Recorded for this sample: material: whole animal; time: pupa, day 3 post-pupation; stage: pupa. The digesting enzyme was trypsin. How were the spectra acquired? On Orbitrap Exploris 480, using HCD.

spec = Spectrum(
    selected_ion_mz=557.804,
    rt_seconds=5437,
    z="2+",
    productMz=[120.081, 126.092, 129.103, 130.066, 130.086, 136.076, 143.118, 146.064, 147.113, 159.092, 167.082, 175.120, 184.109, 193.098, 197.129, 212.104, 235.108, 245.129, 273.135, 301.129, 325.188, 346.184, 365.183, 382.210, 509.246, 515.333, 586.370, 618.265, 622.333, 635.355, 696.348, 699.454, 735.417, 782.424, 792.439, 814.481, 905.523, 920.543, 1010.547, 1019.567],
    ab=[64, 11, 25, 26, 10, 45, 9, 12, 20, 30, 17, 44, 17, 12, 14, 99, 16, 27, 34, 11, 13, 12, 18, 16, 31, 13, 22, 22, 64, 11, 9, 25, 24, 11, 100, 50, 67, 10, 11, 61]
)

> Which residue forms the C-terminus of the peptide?
It is arginine (R).

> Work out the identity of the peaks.
y1 +R 175.120, y4 +VQL 515.333, y5 +A 586.370, y6 +L 699.454, y7 +D 814.481, b2 +NW 301.129, a2 273.135, imm. W 159.092

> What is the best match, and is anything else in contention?
#1 NWDLAVQLR: high, 99%

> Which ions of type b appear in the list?
b2.

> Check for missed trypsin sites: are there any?
No.